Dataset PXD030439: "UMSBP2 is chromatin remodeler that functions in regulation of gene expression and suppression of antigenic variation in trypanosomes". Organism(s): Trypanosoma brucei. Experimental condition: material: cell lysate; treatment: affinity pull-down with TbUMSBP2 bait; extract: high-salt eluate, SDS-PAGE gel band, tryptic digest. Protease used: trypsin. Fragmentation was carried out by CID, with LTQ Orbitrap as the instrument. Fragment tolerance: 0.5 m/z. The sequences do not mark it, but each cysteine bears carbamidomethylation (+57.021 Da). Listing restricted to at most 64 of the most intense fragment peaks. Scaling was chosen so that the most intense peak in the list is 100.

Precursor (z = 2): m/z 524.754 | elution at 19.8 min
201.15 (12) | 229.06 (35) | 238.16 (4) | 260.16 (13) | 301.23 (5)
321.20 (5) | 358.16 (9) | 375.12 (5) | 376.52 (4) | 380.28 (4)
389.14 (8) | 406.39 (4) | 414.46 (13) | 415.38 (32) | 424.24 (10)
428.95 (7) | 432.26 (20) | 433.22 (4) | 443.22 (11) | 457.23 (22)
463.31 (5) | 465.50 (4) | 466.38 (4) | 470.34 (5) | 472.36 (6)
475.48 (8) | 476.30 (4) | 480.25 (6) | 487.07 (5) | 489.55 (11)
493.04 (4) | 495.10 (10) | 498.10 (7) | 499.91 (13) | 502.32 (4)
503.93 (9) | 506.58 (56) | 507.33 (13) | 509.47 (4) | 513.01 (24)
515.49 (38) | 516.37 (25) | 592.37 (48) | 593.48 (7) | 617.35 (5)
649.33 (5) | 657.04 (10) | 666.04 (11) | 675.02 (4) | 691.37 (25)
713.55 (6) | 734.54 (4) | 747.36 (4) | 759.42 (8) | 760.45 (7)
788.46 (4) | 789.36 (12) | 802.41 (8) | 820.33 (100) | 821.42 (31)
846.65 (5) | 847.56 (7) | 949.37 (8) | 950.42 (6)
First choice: VEEVCGDLK
Certainty: 99%
Chemical formula: C43H73N11O17S | Calculated mass: 1047.4907 Da | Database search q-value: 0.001 | Protein's organism: Trypanosoma brucei | Measured neutral mass: 1047.493 Da
Assignments:
a2+: 201.15
b2+: 229.06
y2+: 260.16
b3+: 358.16
y3+: 375.12
y4+: 432.26
y4+ isotope: 433.22
b4+: 457.23
y8++: 475.48
prec-H2O++: 515.49
y5+: 592.37
y5+ isotope: 593.48
b5+: 617.35
y6+: 691.37
b7+: 789.36
y7-H2O+: 802.41
y7+: 820.33
y7+ isotope: 821.42
y8+: 949.37
y8+ isotope: 950.42